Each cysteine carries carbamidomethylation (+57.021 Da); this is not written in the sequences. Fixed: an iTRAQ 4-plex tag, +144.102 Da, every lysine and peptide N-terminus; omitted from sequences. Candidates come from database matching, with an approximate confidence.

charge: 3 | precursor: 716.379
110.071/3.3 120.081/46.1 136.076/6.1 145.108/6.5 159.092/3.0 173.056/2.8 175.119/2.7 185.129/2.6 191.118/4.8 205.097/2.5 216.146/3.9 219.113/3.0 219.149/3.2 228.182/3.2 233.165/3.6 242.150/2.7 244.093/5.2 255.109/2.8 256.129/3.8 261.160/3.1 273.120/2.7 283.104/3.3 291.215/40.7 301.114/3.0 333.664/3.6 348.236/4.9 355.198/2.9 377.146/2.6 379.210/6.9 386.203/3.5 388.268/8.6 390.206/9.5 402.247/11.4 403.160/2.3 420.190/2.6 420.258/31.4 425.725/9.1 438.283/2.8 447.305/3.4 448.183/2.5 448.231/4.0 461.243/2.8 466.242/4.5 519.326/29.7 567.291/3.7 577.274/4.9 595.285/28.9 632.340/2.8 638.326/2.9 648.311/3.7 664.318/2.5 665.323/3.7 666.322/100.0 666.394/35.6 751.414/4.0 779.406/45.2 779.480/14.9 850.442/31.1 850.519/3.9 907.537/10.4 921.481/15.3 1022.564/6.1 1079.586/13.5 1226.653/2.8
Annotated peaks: 291.215 is y1 +K, 420.258 is y2 +E, 519.326 is y3 +V, 666.394 is y4 +F, 779.480 is y5 +L, 850.519 is y6 +A, 907.537 is y7 +G, 1022.564 is y8 +N(+0.98), 1079.586 is y9 +G, 1226.653 is y10 +F, 216.146 is b1 +A, 379.210 is b2 +Y, 466.242 is b3 +S, 595.285 is b4 +E, 666.322 is b5 +A, 779.406 is b6 +L, 850.442 is b7 +A, 921.481 is b8 +A, 402.247 is y2-H2O, 448.231 is b3-H2O, 577.274 is b4-H2O, 648.311 is b5-H2O, 567.291 is a4, 638.326 is a5, 751.414 is a6, 173.056 is int GN(+0.98), 185.129 is int AL, 191.118 is int AF-CO, 205.097 is int FG, 219.113 is int AF, 233.165 is int LF-CO, 242.150 is int GAL, 244.093 is int N(+0.98)GA, 261.160 is int LF, 301.114 is int GN(+0.98)GA, 377.146 is int FGN(+0.98)G, 120.081 is Imm-F, 136.076 is Imm-Y, 145.108 is whole tag
Leading candidate: AYSEALAAFGN(+0.98)GALFVEK [secure]
Calculated monoisotopic mass: 2146.1190 Da; Matched intensity: 85%; Cleavages seen: 17 of 17; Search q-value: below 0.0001; Measured neutral mass: 2146.115 Da; Order taken from the database: none

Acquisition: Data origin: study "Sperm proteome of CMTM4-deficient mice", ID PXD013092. The sample is from Mus musculus. Recorded for this sample: material: sperm; itraq mix: Cmtm4 knockout and wild type. Proteolysis was carried out with trypsin. Recorded on Q Exactive.